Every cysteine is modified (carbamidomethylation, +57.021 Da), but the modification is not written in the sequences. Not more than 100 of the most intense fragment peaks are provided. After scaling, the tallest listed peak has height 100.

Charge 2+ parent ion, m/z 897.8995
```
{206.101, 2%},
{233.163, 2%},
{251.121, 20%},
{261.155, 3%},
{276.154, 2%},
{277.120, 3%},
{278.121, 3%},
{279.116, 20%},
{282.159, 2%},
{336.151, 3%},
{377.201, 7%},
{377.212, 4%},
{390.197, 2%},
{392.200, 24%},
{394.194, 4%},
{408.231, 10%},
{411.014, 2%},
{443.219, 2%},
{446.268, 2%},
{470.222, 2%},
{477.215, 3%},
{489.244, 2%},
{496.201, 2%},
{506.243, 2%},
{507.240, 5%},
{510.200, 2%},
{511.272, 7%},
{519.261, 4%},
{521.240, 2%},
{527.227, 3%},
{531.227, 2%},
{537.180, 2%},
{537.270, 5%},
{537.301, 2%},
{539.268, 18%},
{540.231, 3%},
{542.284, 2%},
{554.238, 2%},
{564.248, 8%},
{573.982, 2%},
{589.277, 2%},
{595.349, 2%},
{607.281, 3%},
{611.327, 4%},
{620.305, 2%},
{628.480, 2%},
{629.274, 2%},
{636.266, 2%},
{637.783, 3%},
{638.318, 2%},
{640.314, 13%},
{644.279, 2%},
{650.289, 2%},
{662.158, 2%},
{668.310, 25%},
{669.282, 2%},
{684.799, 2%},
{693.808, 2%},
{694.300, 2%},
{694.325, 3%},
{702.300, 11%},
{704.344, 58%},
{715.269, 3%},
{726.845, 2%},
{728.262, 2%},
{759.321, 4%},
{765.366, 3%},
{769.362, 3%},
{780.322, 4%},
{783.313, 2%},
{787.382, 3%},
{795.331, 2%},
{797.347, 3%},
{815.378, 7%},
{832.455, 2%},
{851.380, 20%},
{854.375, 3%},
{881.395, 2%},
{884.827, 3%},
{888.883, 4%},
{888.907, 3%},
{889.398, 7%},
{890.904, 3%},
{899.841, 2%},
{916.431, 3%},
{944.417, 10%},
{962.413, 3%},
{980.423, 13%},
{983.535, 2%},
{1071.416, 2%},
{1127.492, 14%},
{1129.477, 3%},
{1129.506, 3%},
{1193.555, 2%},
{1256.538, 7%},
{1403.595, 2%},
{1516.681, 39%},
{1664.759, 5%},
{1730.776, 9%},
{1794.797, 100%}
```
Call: MFLFEFEM(ox)PTETEK
Estimated probability: 0.99
Competing matches: none
Modified residues: oxidation on M8
Error: -2.7 ppm
Matched intensity: 69%
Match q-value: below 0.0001
Protein match: Probable circularly permuted 1,3-beta-glucanase YJL171C (TOH1, P46992)
Observed mass: 1793.784 Da
Marked peaks: 276.154 is y2; 377.201 is y3; 506.243 is y4; 704.344 is y6; 851.380 is y7; 980.423 is y8; 1127.492 is y9; 564.248 is y9^2+; 1256.538 is y10; 1403.595 is y11; 702.300 is y11^2+; 1516.681 is y12; 279.116 is b2; 392.200 is b3; 539.268 is b4; 668.310 is b5; 815.378 is b6; 944.417 is b7; 589.277 is y5-H2O; 962.413 is y8-H2O; 251.121 is a2; 511.272 is a4; 640.314 is a5; 787.382 is a6; 1794.797 is precursor; 277.120 is int FE; 537.270 is int FLFE

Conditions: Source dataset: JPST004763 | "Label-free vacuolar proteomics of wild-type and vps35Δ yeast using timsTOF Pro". Organism(s): Saccharomyces cerevisiae. Conditions of this sample: strain: BY4741; material: isolated vacuoles; genotype: wild type; time: stationary phase. The proteins were cleaved with trypsin. Source instrument: timsTOF Pro.